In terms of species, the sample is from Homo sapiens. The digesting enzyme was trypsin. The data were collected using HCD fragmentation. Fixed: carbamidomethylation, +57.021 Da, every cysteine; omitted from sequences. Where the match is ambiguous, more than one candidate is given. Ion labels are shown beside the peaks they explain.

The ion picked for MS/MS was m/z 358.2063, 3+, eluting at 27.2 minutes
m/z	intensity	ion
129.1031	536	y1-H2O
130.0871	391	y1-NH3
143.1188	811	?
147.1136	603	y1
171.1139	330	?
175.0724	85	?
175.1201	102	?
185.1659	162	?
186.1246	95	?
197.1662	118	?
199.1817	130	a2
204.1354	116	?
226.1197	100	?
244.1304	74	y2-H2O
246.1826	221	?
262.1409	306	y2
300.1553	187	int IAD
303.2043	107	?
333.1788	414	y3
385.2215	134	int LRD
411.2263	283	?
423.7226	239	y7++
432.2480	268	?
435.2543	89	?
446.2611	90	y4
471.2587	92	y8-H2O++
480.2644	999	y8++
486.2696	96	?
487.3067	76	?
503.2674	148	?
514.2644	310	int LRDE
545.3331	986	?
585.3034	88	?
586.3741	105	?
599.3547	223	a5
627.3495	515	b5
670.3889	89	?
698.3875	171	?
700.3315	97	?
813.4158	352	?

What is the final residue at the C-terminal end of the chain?
K = lysine.

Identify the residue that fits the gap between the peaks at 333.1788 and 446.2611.
The separation is 113.0823, consistent with leucine or isoleucine (L/I) at residue mass 113.0841.

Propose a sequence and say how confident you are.
LLRDEIADK [confident, 99%]

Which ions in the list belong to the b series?
b5.

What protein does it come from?
Transport and Golgi organization protein 6 homolog (TANGO6, Q9C0B7), residues 72 to 80.